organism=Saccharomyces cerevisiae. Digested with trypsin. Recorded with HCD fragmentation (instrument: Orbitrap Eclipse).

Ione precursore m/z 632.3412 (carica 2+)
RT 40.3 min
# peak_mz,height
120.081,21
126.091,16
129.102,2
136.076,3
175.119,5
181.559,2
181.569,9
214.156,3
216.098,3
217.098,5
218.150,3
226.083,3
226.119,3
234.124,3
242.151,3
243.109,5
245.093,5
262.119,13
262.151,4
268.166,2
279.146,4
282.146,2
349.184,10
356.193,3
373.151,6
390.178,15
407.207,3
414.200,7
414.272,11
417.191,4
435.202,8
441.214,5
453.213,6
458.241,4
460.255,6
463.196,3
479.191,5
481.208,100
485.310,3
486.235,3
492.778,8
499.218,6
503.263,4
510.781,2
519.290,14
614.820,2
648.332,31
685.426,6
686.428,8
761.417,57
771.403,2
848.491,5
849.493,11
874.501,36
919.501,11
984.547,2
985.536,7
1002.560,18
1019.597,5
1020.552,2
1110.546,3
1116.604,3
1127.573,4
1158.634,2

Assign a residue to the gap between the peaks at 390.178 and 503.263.
The spacing comes out at 113.085. That corresponds to leucine or isoleucine (L/I), residue mass 113.084.

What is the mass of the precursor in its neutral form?
A neutral mass of 1262.668 Da follows from (m/z − 1.00728) × 2.

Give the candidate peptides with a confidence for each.
FNQLLEK[Acetyl]SSR
Estimated confidence: confident, 99%
Alternatives: none

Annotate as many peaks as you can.
- F immonium, 120.081
- K(ac)-NH3 immonium, 126.091
- y1, 175.119
- internal-QL-CO, 214.156
- a2, 234.124
- internal-QL, 242.151
- internal-NQ, 243.109
- b2-NH3, 245.093
- b2, 262.119
- y2, 262.151
- y3, 349.184
- internal-NQL, 356.193
- b3-NH3, 373.151
- b3, 390.178
- b4-NH3, 486.235
- y8-H2O++, 492.778
- b4, 503.263
- y4, 519.290
- y5, 648.332
- y6, 761.417
- y7, 874.501
- y8-H2O, 984.547
- y8-NH3, 985.536
- y8, 1002.560
- y9, 1116.604

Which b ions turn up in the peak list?
b2, b3 and b4.

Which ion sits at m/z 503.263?
Peak m/z 503.263 -> b4: the first 4 residues (FNQL), charge 1+.